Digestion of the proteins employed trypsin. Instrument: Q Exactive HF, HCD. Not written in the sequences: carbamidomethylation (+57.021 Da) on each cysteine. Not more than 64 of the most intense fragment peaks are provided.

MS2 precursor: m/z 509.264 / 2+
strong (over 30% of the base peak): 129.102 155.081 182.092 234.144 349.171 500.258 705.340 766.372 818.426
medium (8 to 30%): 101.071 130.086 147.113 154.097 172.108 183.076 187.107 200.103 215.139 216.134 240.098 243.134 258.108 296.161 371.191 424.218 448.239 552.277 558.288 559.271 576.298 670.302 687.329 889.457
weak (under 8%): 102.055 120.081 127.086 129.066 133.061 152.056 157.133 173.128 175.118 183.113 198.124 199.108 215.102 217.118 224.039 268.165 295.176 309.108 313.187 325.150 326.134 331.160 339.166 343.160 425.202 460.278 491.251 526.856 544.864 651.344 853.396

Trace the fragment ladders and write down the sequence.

With m/z 509.264 and charge 2+, the precursor has a neutral mass of 1016.513 Da.

y ladder, read from the C-terminal end, beginning with water plus a proton (19.018):
y1 147.113: +128.095 = K
y2 234.144: +87.031 = S
y3 349.171: +115.027 = D
y4 448.239: +99.068 = V
y5 576.298: +128.059 = Q
y6 705.340: +129.042 = E
y7 818.426: +113.086 = L/I
y8 889.457: +71.031 = A
Difference between MH+ and the last y ion: 128.06 = Q

b series, N-terminal end first, starting from the mass of a proton (1.007):
b2 200.103: +199.096 = perhaps A + Q (order unknown)
b3 313.187: +113.084 = L/I

The peptide that matches is QALEQVDSK, with a calculated mass of 1016.514 Da. Caveat: nothing in these steps tells L from I.

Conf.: 99%
Ions assigned: 101.071 [a1] | 102.055 [imm(E)] | 129.102 [y1-H2O] | 130.086 [y1-NH3] | 147.113 [y1] | 172.108 [a2] | 182.092 [b2-H2O] | 183.076 [b2-NH3] | 187.107 [internal VD-CO] | 200.103 [b2] | 215.102 [internal VD] | 215.139 [internal LE-CO] | 216.134 [y2-H2O] | 217.118 [y2-NH3] | 234.144 [y2] | 240.098 [internal EQ-H2O] | 243.134 [internal LE] | 258.108 [internal EQ] | 295.176 [b3-H2O] | 296.161 [b3-NH3] | 313.187 [b3] | 331.160 [y3-H2O] | 343.160 [internal QVD] | 349.171 [y3] | 371.191 [internal LEQ] | 424.218 [b4-H2O] | 425.202 [b4-NH3] | 448.239 [y4] | 500.258 [p-H2O++] | 552.277 [b5-H2O] | 558.288 [y5-H2O] | 559.271 [y5-NH3] | 576.298 [y5] | 651.344 [b6-H2O] | 687.329 [y6-H2O] | 705.340 [y6] | 766.372 [b7-H2O] | 818.426 [y7] | 853.396 [b8-H2O] | 889.457 [y8]